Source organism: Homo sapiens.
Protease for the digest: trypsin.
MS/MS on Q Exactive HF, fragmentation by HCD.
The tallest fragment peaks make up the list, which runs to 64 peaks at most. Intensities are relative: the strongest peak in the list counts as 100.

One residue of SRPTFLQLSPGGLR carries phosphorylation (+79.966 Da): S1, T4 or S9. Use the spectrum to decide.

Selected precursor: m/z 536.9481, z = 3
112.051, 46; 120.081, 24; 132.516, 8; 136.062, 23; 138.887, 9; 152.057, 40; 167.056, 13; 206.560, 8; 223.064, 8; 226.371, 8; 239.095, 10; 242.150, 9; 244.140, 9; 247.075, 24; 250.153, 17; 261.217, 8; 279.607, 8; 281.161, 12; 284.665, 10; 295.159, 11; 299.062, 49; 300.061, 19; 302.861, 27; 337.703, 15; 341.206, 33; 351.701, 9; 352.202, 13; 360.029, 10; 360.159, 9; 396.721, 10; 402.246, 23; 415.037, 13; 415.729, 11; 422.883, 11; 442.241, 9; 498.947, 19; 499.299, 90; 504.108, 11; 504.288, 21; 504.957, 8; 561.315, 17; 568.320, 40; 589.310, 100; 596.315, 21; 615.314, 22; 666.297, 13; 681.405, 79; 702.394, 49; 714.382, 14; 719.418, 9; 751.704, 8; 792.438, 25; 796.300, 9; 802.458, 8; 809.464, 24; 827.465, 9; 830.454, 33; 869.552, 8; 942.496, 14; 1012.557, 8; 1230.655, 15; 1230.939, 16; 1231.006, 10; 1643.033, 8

The modified residue is S9: SRPTFLQLS[Phospho]PGGLR. Ion evidence (b5 at 589.310, b6 at 702.394 and b7 at 830.454) fits S9, not T4. Checked against b5 at 589.310, b6 at 702.394 and b7 at 830.454: S9 fits, no fit for S1.

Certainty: almost certain
Annotation:
120.081	imm. F
242.150	internal LQ
244.140	b2
250.153	y5++
284.665	y6-H3PO4++
295.159	b5++
341.206	y7-H3PO4++
351.701	b6++
402.246	y4
415.729	b7++
442.241	b4
499.299	y5
504.288	p-H3PO4+++
561.315	a5
568.320	y6-H3PO4
589.310	b5
666.297	y6
681.405	y7-H3PO4
702.394	b6
802.458	a7
809.464	y8-H3PO4
830.454	b7
1012.557	b9-H3PO4